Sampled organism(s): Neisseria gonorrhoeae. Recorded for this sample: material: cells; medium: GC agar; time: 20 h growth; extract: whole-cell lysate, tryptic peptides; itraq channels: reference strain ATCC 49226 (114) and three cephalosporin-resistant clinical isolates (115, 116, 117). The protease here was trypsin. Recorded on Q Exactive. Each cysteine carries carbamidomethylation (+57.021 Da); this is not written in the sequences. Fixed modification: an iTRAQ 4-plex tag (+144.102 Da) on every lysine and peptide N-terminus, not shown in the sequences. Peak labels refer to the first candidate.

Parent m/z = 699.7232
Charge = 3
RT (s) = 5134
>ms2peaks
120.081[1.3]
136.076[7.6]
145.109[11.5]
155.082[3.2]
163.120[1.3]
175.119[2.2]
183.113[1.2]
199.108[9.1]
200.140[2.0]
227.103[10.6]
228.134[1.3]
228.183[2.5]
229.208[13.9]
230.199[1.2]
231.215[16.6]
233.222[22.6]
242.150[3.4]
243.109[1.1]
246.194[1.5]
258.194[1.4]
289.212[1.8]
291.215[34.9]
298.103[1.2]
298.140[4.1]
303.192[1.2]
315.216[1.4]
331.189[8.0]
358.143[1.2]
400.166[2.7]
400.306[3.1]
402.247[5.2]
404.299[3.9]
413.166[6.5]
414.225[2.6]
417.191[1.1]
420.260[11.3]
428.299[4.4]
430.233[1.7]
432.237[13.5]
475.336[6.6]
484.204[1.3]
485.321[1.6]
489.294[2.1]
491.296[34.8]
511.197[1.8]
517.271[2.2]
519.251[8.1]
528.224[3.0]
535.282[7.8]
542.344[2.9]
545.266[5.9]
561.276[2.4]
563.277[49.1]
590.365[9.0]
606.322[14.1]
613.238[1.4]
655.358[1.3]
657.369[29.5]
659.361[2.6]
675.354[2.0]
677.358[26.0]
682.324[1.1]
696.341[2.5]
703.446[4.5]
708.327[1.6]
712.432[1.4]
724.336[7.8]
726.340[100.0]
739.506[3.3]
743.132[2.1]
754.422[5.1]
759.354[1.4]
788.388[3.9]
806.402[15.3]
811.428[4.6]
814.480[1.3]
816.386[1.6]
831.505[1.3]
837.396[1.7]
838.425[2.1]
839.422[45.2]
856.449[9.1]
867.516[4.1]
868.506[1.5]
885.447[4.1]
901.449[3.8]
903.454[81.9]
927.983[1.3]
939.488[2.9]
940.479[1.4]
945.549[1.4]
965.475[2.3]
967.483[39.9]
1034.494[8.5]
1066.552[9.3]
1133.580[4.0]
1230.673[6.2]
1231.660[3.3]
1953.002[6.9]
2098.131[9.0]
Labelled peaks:
| m/z | ion |
|---|---|
| 291.215 | y1 |
| 404.299 | y2 |
| 475.336 | y3 |
| 590.365 | y4 |
| 703.446 | y5 |
| 831.505 | y6 |
| 945.549 | y7 |
| 1230.673 | y10 |
| 258.194 | b1 |
| 315.216 | b2 |
| 428.299 | b3 |
| 485.321 | b4 |
| 542.344 | b5 |
| 657.369 | b6 |
| 754.422 | b7 |
| 814.480 | y6-NH3 |
| 230.199 | a1 |
| 400.306 | a3 |
| 145.109 | intact tag |
Match: IGIGGDPIPGMNQIDALK
Confidence: strong, 90%
Mods: only the fixed ones; Formula: C87[13C]6H157N23[15N]2O27S; Mass error: -3.1 ppm; Intensity explained: 15%; Measured neutral mass: 2096.148 Da